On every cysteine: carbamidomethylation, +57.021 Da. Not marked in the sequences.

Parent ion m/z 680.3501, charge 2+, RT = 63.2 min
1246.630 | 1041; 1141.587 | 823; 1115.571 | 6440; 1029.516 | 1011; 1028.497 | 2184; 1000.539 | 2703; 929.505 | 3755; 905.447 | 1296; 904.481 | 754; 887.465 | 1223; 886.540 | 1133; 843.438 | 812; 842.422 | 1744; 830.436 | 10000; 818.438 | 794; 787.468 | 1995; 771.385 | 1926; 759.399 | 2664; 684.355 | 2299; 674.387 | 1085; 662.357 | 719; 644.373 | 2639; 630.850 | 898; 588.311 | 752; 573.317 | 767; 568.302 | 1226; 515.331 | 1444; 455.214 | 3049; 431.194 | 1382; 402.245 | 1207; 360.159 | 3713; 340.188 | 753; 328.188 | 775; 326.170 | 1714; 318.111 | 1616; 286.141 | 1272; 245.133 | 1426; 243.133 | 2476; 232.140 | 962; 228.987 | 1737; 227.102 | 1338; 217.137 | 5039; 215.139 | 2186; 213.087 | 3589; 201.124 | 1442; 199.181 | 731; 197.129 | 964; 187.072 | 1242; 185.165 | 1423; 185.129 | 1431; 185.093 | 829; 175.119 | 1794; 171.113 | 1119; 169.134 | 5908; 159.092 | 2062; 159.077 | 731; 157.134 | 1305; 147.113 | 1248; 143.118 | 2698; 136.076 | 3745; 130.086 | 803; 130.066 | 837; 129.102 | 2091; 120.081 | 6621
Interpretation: LMDAVADELGLGR
How sure: very strong, 99%
Molecular formula: C57H98N16O20S
Calculated mass: 1358.6864 Da
Error: -0.6 ppm
Bonds covered: 10 of 12
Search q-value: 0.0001
Precursor neutral mass: 1358.686 Da
Identified fragments: 175.119 is y1, 232.140 is y2, 402.245 is y4, 515.331 is y5, 644.373 is y6, 759.399 is y7, 830.436 is y8, 929.505 is y9, 1000.539 is y10, 1115.571 is y11, 245.133 is b2, 360.159 is b3, 431.194 is b4, 217.137 is a2, 286.141 is int DAV, 318.111 is int MDA

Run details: The enzyme used for digestion was trypsin. Recorded with HCD fragmentation (instrument: Orbitrap Exploris 480).